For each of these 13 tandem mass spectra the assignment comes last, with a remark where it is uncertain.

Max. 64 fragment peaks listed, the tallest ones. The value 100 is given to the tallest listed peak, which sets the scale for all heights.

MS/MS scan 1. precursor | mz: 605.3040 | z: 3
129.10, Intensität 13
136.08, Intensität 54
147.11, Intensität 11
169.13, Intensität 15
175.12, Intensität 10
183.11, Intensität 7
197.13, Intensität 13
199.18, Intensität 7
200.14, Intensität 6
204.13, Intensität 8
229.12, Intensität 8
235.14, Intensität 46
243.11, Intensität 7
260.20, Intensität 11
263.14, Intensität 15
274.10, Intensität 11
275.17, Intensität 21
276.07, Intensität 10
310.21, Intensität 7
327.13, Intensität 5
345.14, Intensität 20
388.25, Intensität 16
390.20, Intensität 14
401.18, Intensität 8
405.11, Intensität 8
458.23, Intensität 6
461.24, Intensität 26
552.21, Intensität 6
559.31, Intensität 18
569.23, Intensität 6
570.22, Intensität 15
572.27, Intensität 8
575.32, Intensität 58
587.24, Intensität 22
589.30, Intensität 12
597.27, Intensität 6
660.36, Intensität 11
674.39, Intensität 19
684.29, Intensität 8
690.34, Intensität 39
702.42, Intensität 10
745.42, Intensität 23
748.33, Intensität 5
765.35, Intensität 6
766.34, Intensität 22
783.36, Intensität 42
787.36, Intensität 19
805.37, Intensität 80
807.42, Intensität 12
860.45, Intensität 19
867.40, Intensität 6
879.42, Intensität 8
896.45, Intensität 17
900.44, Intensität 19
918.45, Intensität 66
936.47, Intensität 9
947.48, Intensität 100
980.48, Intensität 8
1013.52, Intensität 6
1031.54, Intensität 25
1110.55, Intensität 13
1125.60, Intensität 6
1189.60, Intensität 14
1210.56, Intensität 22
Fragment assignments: 147.11 (y1 +K); 204.13 (y2 +G); 275.17 (y3 +A); 390.20 (y4 +D); 461.24 (y5 +A); 589.30 (y6 +Q); 690.34 (y7 +T); 805.37 (y8 +D); 918.45 (y9 +L); 1031.54 (y10 +I); 401.18 (b4); 587.24 (b6 +GE); 684.29 (b7 +P); 783.36 (b8 +V); 896.45 (b9 +I); 129.10 (y1-H2O); 572.27 (y6-NH3); 787.36 (y8-H2O); 900.44 (y9-H2O); 1013.52 (y10-H2O); 569.23 (b6-H2O); 570.22 (b6-NH3); 765.35 (b8-H2O); 766.34 (b8-NH3); 879.42 (b9-NH3); 169.13 (PV-CO internal); 197.13 (PV internal); 229.12 (LD internal); 243.11 (NQ internal); 310.21 (PVI internal); 327.13 (DTQ-H2O internal); 345.14 (DTQ internal); 458.23 (LDTQ internal)
Peptide call: ASNQGEPVILDTQADAGK
Conf.: confident
Close rivals: none

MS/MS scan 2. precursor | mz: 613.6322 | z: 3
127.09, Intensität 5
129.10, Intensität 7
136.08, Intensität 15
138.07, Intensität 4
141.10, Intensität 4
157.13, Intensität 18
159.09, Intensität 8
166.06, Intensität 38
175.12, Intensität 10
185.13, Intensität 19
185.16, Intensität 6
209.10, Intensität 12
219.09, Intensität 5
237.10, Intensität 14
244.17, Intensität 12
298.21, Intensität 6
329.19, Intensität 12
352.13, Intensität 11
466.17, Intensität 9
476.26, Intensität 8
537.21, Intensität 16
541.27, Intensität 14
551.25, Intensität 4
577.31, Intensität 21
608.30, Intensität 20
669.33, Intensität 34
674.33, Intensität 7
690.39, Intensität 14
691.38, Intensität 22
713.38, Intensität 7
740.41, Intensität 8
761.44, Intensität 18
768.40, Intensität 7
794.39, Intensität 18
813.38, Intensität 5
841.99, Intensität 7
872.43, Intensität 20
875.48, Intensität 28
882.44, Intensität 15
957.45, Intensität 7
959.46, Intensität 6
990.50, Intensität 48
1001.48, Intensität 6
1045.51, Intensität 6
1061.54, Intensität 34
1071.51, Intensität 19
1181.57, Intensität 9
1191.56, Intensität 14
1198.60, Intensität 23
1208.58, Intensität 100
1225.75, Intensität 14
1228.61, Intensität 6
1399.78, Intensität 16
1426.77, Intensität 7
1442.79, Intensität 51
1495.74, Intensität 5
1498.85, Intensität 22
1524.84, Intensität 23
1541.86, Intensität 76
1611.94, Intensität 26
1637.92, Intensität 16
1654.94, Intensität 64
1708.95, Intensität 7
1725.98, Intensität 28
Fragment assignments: 244.17 (y2 +PK); 608.30 (y5 +SNY); 794.39 (y6 +W); 957.45 (y7 +Y); 329.19 (b3 +ATR); 541.27 (b5 +PD); 669.33 (b6 +Q); 768.40 (b7 +V); 882.44 (b8 +N); 1045.51 (b9 +Y); 129.10 (y1-H2O); 740.41 (a7); 136.08 (Y immonium); 159.09 (W immonium)
Peptide call: ATRPDQVNYWSNYPK
Conf.: confident
Close rivals: none

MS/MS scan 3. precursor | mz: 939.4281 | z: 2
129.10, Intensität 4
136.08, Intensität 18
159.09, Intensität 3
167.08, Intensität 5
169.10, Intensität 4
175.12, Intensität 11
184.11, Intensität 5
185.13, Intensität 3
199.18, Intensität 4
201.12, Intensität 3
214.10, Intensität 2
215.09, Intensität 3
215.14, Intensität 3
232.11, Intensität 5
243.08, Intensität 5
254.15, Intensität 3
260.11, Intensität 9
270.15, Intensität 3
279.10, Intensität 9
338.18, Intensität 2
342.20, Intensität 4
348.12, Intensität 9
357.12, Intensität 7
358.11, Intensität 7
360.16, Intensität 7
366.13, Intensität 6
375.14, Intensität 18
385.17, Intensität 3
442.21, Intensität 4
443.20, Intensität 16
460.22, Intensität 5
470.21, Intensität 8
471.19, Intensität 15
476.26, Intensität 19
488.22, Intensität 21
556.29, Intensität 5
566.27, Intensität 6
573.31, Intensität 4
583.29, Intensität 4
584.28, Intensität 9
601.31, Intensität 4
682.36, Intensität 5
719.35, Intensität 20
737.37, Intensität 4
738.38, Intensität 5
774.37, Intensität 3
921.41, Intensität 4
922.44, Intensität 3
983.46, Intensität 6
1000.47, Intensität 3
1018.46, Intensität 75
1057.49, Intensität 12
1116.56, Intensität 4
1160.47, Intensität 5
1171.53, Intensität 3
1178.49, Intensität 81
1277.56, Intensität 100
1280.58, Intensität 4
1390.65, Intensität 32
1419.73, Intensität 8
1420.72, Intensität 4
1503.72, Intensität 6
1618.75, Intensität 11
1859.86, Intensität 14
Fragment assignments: 175.12 (y1 +R); 476.26 (y4 +PFG); 719.35 (y6 +NE); 921.41 (y8 +SD); 1018.46 (y9 +P); 1178.49 (y10 +C(+57.02)); 1277.56 (y11 +V); 1390.65 (y12 +I); 1503.72 (y13 +L); 1618.75 (y14 +D); 260.11 (b2 +QM); 375.14 (b3 +D); 488.22 (b4 +L); 601.31 (b5 +I); 1000.47 (y9-H2O); 1160.47 (y10-H2O); 243.08 (b2-NH3); 357.12 (b3-H2O); 358.11 (b3-NH3); 470.21 (b4-H2O); 471.19 (b4-NH3); 583.29 (b5-H2O); 584.28 (b5-NH3); 682.36 (b6-H2O); 232.11 (a2); 460.22 (a4); 573.31 (a5); 342.20 (DLI internal); 360.16 (MDL internal)
Peptide call: QMDLIVC(+57.02)PSDNEPFGR
Conf.: confident
Close rivals: none

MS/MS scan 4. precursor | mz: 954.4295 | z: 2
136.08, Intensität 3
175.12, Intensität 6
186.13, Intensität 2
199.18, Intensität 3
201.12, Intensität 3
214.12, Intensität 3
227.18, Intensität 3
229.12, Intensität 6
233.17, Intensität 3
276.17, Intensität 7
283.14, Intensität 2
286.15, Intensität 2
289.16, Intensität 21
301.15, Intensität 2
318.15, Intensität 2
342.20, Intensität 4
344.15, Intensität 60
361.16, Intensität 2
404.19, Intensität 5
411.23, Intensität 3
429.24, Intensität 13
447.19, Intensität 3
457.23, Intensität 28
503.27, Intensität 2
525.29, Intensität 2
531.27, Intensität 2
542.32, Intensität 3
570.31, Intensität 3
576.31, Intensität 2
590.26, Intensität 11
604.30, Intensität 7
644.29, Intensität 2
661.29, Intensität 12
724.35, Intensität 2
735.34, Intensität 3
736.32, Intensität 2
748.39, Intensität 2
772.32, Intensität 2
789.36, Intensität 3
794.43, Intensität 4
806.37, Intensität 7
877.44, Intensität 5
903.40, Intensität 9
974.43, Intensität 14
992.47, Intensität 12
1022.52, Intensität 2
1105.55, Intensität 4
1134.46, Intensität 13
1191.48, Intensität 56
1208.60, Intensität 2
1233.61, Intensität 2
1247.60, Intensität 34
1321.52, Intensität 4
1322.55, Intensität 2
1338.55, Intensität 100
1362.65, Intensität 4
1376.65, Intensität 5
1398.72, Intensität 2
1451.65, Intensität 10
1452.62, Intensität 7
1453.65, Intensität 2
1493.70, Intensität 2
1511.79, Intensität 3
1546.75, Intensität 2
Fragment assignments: 175.12 (y1 +R); 289.16 (y2 +N); 404.19 (y3 +D); 590.26 (y5 +GE); 661.29 (y6 +A); 789.36 (y7 +Q); 903.40 (y8 +N); 974.43 (y9 +A); 1134.46 (y10 +C(+57.02)); 1191.48 (y11 +G); 1338.55 (y12 +F); 1451.65 (y13 +I); 229.12 (b2 +ID); 344.15 (b3 +D); 457.23 (b4 +L); 570.31 (b5 +I); 772.32 (y7-NH3); 1321.52 (y12-NH3); 201.12 (a2); 429.24 (a4); 542.32 (a5); 199.18 (LI-CO internal); 227.18 (LI internal); 342.20 (DLI internal); 1322.55 (y12-NH3 M+1)
Peptide call: IDDLIFGC(+57.02)ANQAGEDNR
Conf.: confident
Close rivals: none

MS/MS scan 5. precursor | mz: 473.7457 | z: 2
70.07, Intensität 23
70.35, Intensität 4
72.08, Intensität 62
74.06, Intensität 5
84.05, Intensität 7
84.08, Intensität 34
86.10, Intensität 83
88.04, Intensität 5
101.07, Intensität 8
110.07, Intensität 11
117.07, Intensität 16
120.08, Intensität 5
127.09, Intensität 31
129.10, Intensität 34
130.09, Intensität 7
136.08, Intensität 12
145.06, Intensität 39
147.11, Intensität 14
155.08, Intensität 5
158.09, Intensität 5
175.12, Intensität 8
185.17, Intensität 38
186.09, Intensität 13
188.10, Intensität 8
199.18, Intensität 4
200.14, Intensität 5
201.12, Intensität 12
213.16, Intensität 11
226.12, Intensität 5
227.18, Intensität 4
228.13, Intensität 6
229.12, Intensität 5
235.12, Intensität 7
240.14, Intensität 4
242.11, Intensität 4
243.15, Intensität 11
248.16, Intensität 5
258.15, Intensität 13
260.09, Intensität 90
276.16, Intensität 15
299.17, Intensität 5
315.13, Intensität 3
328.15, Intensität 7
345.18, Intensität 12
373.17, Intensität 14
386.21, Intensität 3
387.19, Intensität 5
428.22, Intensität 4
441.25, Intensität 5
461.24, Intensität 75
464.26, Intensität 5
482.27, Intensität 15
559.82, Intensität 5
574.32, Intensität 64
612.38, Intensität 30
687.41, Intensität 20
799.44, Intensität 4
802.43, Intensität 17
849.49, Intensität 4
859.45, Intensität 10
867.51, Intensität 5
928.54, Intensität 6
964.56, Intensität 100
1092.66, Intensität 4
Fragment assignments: 147.11 (y1 +K); 276.16 (y2 +E); 461.24 (y4 +GQ); 574.32 (y5 +L); 687.41 (y6 +L); 802.43 (y7 +D); 859.45 (y8 +G); 145.06 (b2 +SG); 260.09 (b3 +D); 373.17 (b4 +L); 129.10 (y1-H2O); 130.09 (y1-NH3); 258.15 (y2-H2O); 386.21 (y3-H2O); 387.19 (y3-NH3); 117.07 (a2); 345.18 (a4); 158.09 (GQ-CO internal); 186.09 (GQ internal); 199.18 (LL-CO internal); 201.12 (DL-CO internal); 227.18 (LL internal); 229.12 (DL internal); 299.17 (LGQ internal); 315.13 (GQE internal); 428.22 (LGQE internal); 84.05 (E-H2O immonium); 84.08 (K-NH3 immonium); 86.10 (L/I immonium); 88.04 (D immonium); 101.07 (Q immonium)
Peptide call: SGDLLGQEK
Conf.: confident
Close rivals: none

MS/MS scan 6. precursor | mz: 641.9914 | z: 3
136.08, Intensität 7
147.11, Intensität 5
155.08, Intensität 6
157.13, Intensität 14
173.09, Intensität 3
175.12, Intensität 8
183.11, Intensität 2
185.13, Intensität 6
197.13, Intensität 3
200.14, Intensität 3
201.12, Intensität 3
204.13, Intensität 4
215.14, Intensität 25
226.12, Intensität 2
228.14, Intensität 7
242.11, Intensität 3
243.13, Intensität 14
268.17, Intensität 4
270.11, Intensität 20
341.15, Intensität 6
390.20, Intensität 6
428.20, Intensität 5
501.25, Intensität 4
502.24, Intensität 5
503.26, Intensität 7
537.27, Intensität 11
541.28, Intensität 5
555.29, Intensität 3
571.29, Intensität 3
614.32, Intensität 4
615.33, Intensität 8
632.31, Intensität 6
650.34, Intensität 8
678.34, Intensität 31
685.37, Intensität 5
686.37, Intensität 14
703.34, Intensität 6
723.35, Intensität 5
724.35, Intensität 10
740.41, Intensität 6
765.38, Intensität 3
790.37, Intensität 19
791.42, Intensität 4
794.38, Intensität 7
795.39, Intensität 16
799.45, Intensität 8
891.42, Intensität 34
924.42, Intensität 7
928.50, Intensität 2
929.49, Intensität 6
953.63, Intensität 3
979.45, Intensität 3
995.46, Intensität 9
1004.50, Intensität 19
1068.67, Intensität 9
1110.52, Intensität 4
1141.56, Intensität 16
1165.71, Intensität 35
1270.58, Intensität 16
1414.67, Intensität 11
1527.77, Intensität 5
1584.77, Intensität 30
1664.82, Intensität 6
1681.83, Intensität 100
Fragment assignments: 175.12 (y1 +R); 503.26 (y4 +QAE); 632.31 (y5 +E); 703.34 (y6 +A); 790.37 (y7 +S); 891.42 (y8 +T); 1004.50 (y9 +L); 1141.56 (y10 +H); 571.29 (y10++); 1414.67 (y12 +C(+57.02)L); 1527.77 (y13 +I); 1584.77 (y14 +G); 1681.83 (y15 +P); 243.13 (b2 +LE); 1664.82 (y15-NH3); 765.38 (b7-H2O); 215.14 (a2); 155.08 (PG internal); 268.17 (PGI internal); 428.20 (PGIC(+57.02) internal); 541.28 (PGIC(+57.02)L internal); 678.34 (PGIC(+57.02)LH internal)
Peptide call: LEPGIC(+57.02)LHLTSAEQAER
Conf.: confident
Close rivals: none

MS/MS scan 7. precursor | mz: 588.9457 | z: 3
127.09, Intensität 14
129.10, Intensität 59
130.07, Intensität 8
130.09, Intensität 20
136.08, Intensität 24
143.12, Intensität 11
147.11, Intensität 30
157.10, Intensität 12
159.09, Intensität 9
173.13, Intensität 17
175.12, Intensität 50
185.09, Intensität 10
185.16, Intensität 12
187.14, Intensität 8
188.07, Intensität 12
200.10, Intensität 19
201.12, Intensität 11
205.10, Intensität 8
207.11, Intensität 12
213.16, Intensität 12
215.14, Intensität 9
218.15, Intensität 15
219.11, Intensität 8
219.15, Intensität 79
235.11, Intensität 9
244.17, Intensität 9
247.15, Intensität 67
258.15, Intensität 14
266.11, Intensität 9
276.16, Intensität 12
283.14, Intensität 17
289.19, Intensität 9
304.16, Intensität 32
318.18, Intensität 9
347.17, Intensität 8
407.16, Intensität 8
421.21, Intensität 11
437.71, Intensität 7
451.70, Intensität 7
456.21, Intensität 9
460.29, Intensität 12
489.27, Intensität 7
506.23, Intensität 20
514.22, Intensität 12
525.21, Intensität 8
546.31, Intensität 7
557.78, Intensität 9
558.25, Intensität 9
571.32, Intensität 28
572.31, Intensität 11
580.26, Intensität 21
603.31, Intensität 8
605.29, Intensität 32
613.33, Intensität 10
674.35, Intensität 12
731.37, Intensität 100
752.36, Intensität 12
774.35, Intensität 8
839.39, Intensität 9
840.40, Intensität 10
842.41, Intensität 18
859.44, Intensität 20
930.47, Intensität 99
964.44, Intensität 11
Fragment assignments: 175.12 (y1 +R); 276.16 (y2 +T); 460.29 (y4 +LA); 258.15 (y2-H2O); 136.08 (Y immonium)
Peptide call: (+42.01)-NDNIMTAQDYPLATR
Conf.: possible
Close rivals: none

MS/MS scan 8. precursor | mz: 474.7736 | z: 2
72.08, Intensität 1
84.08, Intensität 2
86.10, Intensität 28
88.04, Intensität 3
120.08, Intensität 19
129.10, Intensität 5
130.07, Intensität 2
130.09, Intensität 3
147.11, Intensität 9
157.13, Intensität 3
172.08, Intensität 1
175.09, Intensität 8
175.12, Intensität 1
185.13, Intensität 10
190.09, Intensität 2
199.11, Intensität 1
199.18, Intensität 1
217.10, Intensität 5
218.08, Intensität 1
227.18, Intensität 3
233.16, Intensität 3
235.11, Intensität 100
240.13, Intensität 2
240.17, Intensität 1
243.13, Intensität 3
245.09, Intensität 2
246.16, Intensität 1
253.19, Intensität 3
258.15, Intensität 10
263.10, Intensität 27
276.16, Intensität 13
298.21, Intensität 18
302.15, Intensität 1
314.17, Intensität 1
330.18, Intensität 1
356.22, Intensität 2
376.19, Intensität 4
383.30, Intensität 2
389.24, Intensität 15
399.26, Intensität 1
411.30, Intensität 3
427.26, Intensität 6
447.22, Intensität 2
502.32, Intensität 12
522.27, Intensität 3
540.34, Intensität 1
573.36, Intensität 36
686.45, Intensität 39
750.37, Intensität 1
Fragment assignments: 147.11 (y1 +K); 276.16 (y2 +E); 389.24 (y3 +L); 502.32 (y4 +L); 573.36 (y5 +A); 686.45 (y6 +L); 263.10 (b2 +DF); 376.19 (b3 +L); 447.22 (b4 +A); 129.10 (y1-H2O); 130.09 (y1-NH3); 258.15 (y2-H2O); 245.09 (b2-H2O); 88.04 (a1); 235.11 (a2); 157.13 (LA-CO internal); 185.13 (LA internal); 199.18 (LL-CO internal); 227.18 (LL internal); 243.13 (LE internal); 298.21 (LAL internal); 356.22 (LLE internal); 411.30 (LALL internal); 427.26 (ALLE internal); 84.08 (K-NH3 immonium); 86.10 (L/I immonium); 120.08 (F immonium)
Peptide call: DFLALLEK
Conf.: confident
Close rivals: none

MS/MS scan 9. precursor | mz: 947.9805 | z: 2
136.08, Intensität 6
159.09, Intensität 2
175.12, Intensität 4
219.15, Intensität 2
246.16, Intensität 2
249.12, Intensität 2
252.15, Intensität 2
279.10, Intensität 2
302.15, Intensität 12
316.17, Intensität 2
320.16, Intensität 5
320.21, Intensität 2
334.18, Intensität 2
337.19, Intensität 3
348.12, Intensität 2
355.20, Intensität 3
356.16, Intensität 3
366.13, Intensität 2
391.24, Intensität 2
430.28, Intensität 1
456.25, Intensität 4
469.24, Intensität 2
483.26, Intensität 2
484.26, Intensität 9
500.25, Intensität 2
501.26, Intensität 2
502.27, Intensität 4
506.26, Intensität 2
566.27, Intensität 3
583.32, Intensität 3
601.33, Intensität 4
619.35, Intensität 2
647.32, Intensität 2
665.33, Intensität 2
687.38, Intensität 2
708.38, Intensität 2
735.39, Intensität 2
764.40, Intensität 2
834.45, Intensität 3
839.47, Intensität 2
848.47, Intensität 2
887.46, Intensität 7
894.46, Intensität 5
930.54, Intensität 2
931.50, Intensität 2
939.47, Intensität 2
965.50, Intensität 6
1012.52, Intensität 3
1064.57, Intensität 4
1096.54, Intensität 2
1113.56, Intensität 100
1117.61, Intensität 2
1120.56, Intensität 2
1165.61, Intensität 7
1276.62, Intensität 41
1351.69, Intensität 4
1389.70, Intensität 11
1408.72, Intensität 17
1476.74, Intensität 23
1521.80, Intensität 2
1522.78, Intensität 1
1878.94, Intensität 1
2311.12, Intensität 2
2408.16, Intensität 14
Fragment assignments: 175.12 (y1 +R); 246.16 (y2 +A); 430.28 (y4 +AI); 687.38 (y6 +QE); 887.46 (y8 +AE); 1113.56 (y10 +PE); 1276.62 (y11 +Y); 1389.70 (y12 +L); 1476.74 (y13 +S); 320.16 (b3 +ATF); 506.26 (b5 +VS); 619.35 (b6 +L); 1096.54 (y10-NH3); 302.15 (b3-H2O); 601.33 (b6-H2O); 764.40 (b7-H2O); 939.47 (prec-NH3++); 249.12 (TF internal); 316.17 (FVS-H2O internal); 334.18 (FVS internal); 136.08 (Y immonium)
Peptide call: ATFVSLYPEAEQEAIAR
Conf.: confident
Close rivals: none

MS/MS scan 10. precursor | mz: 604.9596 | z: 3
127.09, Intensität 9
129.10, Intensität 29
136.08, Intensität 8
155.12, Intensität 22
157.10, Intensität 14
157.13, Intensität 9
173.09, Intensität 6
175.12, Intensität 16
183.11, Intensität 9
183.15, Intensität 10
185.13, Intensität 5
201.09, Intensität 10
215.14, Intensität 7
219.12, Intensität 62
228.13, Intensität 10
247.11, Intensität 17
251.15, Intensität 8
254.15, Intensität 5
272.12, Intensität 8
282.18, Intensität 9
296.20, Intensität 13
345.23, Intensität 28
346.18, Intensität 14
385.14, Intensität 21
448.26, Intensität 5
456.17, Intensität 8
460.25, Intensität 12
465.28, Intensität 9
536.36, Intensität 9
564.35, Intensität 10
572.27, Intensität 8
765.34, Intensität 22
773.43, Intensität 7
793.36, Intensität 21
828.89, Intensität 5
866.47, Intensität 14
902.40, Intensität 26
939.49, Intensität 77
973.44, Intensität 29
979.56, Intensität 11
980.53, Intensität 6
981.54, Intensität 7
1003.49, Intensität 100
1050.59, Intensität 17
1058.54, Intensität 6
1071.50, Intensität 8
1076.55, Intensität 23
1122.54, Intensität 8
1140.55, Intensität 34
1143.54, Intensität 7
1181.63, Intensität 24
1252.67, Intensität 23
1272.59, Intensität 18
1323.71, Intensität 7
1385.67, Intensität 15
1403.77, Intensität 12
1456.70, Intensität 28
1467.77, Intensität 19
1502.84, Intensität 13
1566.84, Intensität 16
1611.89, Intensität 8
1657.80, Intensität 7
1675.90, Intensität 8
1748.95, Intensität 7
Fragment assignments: 175.12 (y1 +R); 765.34 (y7); 902.40 (y8 +H); 973.44 (y9 +A); 1143.54 (y11 +AV); 572.27 (y11++); 1272.59 (y12 +E); 1385.67 (y13 +I); 1456.70 (y14 +A); 828.89 (y16++ +AE); 157.10 (b2 +GV); 228.13 (b3 +A); 129.10 (a2); 272.12 (AEA internal)
Peptide call: GVAEAIEAVAHGDETTSR
Conf.: confident
Close rivals: none

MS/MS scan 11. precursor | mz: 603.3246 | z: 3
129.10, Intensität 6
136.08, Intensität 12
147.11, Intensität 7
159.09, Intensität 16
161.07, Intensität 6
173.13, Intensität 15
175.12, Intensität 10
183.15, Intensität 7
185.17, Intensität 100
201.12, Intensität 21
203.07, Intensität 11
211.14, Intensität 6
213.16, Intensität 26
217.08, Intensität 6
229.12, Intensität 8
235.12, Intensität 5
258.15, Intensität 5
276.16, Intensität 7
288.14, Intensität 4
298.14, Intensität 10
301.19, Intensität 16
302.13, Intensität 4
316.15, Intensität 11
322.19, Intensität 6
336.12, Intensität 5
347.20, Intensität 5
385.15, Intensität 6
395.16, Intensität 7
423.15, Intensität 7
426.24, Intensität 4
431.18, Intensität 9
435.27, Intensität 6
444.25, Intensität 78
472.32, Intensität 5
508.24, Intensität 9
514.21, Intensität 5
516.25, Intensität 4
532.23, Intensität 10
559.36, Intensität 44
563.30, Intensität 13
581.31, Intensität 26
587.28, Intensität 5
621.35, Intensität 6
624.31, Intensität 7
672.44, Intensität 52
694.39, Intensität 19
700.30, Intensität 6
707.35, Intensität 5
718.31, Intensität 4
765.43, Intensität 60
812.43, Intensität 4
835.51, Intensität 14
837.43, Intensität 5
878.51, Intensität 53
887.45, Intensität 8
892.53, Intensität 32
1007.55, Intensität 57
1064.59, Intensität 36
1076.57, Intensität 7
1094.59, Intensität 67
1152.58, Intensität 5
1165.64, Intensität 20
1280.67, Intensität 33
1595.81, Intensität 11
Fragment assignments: 147.11 (y1 +K); 276.16 (y2 +E); 347.20 (y3 +A); 444.25 (y4 +P); 581.31 (y5 +H); 694.39 (y6 +L); 765.43 (y7 +A); 878.51 (y8 +L); 1064.59 (y9 +W); 1165.64 (y10 +T); 1280.67 (y11 +D); 1595.81 (y14 +SDI); 213.16 (b2 +LV); 129.10 (y1-H2O); 258.15 (y2-H2O); 426.24 (y4-H2O); 563.30 (y5-H2O); 185.17 (a2); 201.12 (DI-CO internal); 203.07 (SD internal); 217.08 (DT internal); 229.12 (DI internal); 235.12 (HP internal); 288.14 (TW internal); 298.14 (PAE internal); 302.13 (VSD internal); 316.15 (SDI internal); 322.19 (ALH internal); 431.18 (SDID internal); 435.27 (LALH internal); 516.25 (IDTW internal); 159.09 (W immonium)
Peptide call: LVSDIDTWLALHPAEK
Conf.: confident
Close rivals: none

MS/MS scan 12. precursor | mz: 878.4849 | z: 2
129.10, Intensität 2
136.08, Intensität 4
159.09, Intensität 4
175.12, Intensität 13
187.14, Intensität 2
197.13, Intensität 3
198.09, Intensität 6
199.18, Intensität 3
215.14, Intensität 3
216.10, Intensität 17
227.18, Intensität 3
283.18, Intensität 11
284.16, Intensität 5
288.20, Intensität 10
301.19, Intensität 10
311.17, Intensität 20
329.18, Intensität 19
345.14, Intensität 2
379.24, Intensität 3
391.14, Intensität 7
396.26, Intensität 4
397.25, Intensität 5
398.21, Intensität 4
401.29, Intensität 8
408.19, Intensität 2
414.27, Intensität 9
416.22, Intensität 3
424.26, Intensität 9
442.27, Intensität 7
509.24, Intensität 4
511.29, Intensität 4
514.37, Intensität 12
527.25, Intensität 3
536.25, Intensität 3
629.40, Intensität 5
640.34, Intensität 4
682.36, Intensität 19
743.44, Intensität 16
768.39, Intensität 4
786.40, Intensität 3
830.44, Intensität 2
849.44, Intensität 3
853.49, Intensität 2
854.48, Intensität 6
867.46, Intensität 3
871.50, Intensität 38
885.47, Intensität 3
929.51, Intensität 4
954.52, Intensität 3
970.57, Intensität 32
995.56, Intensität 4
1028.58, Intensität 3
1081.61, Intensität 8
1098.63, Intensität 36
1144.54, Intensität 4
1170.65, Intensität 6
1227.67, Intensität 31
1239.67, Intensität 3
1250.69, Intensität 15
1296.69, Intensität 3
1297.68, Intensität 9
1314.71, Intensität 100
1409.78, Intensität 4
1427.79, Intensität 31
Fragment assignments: 175.12 (y1 +R); 288.20 (y2 +L); 401.29 (y3 +L); 514.37 (y4 +L); 629.40 (y5 +D); 743.44 (y6 +N); 871.50 (y7 +Q); 970.57 (y8 +V); 1098.63 (y9 +Q); 1227.67 (y10 +E); 1314.71 (y11 +S); 1427.79 (y12 +L); 216.10 (b3 +GGT); 329.18 (b4 +L); 442.27 (b5 +L); 786.40 (b8 +SEQ); 885.47 (b9 +V); 853.49 (y7-H2O); 854.48 (y7-NH3); 1081.61 (y9-NH3); 1296.69 (y11-H2O); 1297.68 (y11-NH3); 1409.78 (y12-H2O); 198.09 (b3-H2O); 311.17 (b4-H2O); 424.26 (b5-H2O); 511.29 (b6-H2O); 640.34 (b7-H2O); 768.39 (b8-H2O); 867.46 (b9-H2O); 301.19 (a4); 414.27 (a5); 187.14 (TL-CO internal); 197.13 (TL-H2O internal); 199.18 (LL-CO internal); 215.14 (TL internal); 227.18 (LL internal); 345.14 (SEQ internal)
Peptide call: GGTLLSEQVQNDLLLR
Conf.: confident
Close rivals: none

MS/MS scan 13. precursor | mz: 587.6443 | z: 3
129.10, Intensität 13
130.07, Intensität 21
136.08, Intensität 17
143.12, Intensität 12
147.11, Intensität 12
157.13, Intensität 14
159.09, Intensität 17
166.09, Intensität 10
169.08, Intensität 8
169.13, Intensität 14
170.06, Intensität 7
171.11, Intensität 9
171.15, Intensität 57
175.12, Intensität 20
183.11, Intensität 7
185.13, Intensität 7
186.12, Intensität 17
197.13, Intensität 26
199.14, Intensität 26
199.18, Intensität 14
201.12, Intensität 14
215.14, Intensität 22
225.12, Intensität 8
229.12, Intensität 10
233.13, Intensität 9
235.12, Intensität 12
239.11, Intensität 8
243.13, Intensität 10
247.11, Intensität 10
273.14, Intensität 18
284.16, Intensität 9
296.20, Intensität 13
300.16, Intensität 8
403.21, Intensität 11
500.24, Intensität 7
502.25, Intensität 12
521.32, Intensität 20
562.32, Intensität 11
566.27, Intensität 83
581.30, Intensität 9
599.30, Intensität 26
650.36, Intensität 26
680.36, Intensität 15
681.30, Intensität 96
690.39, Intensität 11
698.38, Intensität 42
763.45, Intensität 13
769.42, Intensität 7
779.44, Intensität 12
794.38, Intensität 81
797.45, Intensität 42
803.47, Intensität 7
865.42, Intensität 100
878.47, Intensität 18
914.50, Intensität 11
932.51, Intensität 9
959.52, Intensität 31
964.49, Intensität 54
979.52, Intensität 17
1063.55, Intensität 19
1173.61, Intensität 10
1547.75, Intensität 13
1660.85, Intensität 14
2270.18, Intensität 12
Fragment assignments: 175.12 (y1 +R); 403.21 (y3 +NN); 566.27 (y4 +Y); 681.30 (y5 +D); 794.38 (y6 +L); 865.42 (y7 +A); 964.49 (y8 +V); 1063.55 (y9 +V); 199.14 (b2 +VV); 502.25 (b5 +TDS); 599.30 (b6 +P); 698.38 (b7 +V); 797.45 (b8 +V); 581.30 (b6-H2O); 680.36 (b7-H2O); 779.44 (b8-H2O); 171.15 (a2); 143.12 (VA-CO internal); 157.13 (AL-CO internal); 169.13 (PV-CO internal); 171.11 (VA internal); 183.11 (VT-H2O internal); 185.13 (AL internal); 197.13 (PV internal); 201.12 (VT internal); 229.12 (LD internal); 284.16 (SPV internal); 296.20 (PVV internal); 300.16 (ALD internal); 136.08 (Y immonium)
Peptide call: VVTDSPVVVALDYNNR
Conf.: confident
Close rivals: none

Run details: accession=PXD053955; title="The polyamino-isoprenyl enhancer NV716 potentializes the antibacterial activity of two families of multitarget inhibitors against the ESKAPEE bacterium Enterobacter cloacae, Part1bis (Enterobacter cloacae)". The material is from Enterobacter cloacae. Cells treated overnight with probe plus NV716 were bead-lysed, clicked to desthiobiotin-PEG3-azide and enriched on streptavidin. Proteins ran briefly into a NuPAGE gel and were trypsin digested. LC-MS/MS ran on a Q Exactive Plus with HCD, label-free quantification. Proteolysis: trypsin. Instrument: Q Exactive Plus. Processing: isotope clusters collapsed and converted to charge 1; other peaks left as measured.